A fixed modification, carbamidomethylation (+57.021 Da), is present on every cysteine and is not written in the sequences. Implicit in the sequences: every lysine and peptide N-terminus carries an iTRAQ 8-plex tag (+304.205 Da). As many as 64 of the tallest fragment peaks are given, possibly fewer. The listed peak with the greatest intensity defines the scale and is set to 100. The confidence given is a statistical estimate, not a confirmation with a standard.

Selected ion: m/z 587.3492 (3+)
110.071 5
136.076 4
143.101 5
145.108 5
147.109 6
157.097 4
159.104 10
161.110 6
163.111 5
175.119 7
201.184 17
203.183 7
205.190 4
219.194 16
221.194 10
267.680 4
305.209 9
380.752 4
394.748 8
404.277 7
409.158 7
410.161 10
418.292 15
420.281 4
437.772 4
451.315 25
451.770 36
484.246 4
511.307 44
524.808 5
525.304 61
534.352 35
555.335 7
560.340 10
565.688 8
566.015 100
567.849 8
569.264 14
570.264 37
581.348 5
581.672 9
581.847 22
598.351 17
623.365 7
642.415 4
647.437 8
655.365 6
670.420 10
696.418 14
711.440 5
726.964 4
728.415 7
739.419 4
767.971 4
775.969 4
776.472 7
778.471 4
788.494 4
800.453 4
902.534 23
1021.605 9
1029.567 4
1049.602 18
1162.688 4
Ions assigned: 394.748 b4++ | 451.315 y1 | 451.770 b5++ | 525.304 b6++ | 534.352 y2-CH4SO | 566.015 parent-CH4SO+++ | 581.348 parent-H2O+++ | 581.672 parent-NH3+++ | 581.847 b7++ | 598.351 y2 | 642.415 b3-NH3 | 647.437 y3-CH4SO | 655.365 b8++ | 711.440 y3 | 788.494 b4 | 902.534 b5 | 1021.605 a6 | 1049.602 b6 | 1162.688 b7
Match: RVVENFLM[Oxidation]K
ID confidence: 0.99
Molecular formula: C65[13C]14H134N20[15N]2O20S; Calculated monoisotopic mass: 1759.0276 Da; Precursor mass error: -1.0 ppm; Explained intensity: 51%; Protein's organism: Phaeodactylum tricornutum; Measured neutral mass: 1759.026 Da

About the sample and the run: This one is from Phaeodactylum tricornutum. Sample details: material: cells. Protein digestion was performed with trypsin. Instrument for these spectra: LTQ Orbitrap Velos.